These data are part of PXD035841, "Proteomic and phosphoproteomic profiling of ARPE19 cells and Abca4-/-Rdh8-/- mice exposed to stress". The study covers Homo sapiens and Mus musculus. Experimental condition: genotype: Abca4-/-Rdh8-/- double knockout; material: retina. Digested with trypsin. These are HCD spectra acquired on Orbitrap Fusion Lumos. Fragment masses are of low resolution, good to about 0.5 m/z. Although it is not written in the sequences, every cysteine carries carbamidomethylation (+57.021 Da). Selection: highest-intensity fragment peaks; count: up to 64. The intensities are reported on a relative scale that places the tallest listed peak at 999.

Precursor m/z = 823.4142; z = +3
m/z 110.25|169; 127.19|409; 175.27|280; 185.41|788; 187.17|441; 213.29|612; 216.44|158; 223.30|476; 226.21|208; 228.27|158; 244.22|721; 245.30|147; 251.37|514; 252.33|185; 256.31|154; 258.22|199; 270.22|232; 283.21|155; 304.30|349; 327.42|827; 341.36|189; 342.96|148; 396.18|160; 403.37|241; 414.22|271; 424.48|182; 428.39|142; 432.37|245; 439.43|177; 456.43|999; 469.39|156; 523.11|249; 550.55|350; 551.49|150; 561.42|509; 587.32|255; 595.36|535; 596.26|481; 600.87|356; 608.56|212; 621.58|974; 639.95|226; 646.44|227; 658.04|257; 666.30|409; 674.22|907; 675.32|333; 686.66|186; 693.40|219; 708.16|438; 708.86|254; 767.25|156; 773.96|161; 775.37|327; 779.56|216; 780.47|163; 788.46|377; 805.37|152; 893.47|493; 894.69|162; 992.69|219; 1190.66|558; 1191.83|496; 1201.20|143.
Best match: unknown
Precursor neutral mass: 2467.221 Da